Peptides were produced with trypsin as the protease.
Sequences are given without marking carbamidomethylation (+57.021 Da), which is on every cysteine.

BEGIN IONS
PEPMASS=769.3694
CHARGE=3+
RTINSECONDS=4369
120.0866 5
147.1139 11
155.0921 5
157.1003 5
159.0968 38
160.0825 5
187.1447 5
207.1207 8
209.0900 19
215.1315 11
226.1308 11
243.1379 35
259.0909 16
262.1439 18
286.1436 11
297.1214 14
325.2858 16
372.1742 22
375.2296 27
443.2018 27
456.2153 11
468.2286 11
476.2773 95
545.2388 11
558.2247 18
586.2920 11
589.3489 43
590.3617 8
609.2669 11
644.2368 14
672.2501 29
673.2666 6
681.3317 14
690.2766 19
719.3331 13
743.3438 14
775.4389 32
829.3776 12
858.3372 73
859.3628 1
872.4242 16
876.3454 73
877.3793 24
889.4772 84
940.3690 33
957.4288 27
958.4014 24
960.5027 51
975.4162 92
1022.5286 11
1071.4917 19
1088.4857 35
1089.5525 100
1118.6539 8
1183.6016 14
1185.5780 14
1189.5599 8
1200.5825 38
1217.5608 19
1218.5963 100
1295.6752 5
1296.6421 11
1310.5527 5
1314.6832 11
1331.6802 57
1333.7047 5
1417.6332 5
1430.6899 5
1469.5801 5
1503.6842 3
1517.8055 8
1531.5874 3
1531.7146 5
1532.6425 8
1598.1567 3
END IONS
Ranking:
  EPSFDNWVIEEANWLTLDK	99%
Modifications: none
Theoretical neutral mass: 2305.0903 Da
Precursor error: -1.7 ppm
Intensity explained: 69%
Bond coverage: 13 of 18
Measured neutral mass: 2305.086 Da
Stretches of unproven order: E1-N6
Interpreted peaks: 147.1139 -> y1+, 209.0900 -> b2-H2O+, 259.0909 -> int(EE), 262.1439 -> y2+, 286.1436 -> a3+, 372.1742 -> int(IEE), 375.2296 -> y3+, 476.2773 -> y4+, 558.2247 -> b5-H2O+, 589.3489 -> y5+, 672.2501 -> b6-H2O+, 690.2766 -> b6+, 775.4389 -> y6+, 858.3372 -> b7-H2O+, 876.3454 -> b7+, 889.4772 -> y7+, 957.4288 -> b8-H2O+, 958.4014 -> b8-NH3+, 960.5027 -> y8+, 975.4162 -> b8+, 1071.4917 -> b9-NH3+, 1088.4857 -> b9+, 1089.5525 -> y9+, 1200.5825 -> y10-H2O+, 1217.5608 -> b10+, 1218.5963 -> y10+, 1314.6832 -> y11-NH3+, 1331.6802 -> y11+, 1417.6332 -> b12+